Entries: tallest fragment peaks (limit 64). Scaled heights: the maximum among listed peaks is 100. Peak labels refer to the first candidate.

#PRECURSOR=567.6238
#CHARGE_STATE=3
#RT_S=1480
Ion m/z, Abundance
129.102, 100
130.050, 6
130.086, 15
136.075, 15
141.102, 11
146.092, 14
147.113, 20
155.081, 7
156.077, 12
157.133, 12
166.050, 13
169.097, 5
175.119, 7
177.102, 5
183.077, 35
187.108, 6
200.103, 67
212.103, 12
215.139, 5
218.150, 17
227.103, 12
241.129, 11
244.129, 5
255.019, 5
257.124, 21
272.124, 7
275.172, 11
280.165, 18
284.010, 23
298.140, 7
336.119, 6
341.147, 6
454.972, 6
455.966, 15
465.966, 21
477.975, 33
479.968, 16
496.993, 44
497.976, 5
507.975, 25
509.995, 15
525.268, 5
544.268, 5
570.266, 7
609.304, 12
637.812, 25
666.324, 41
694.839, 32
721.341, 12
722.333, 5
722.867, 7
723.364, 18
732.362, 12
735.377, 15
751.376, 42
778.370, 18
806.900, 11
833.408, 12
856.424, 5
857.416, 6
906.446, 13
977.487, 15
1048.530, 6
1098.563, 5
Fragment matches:
129.102  y1-H2O
200.103  b2
751.376  y15++
666.324  y13++
183.077  b2-NH3
694.839  y14++
637.812  y12++
147.113  y1
778.370  b9-NH3
218.150  y2
130.086  y1-NH3
977.487  y9
906.446  y8
721.341  y7
212.103  int(GGP)
806.900  y16-NH3++
272.124  int(EAA)
298.140  int(PEA)
187.108  y4-NH3++
341.147  int(GGPE)
1048.530  y10
244.129  int(TAA)
525.268  b11-H2O++
Proposed sequence: AQLGGPEAAK[+57.0215]SDETAAK (confidence 0.65); or AQLGGPEAAKSDE[+57.0215]TAAK (confidence 0.10); or AQLGGPEAAKSD[+57.0215]ETAAK (confidence 0.10)
Same sequence; the site is what is uncertain.
From protein: Heat shock protein beta-1 (HSPB1, P04792); Protein's organism: Homo sapiens; Precursor neutral mass: 1699.850 Da

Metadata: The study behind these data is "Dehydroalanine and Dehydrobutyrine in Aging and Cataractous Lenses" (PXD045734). Taxon: Homo sapiens. The sample: material: lens fiber cells; extract: urea-insoluble fraction; lens region: cortex. Digest: trypsin. Mass spectrometer: Q Exactive. Fragmentation method: HCD.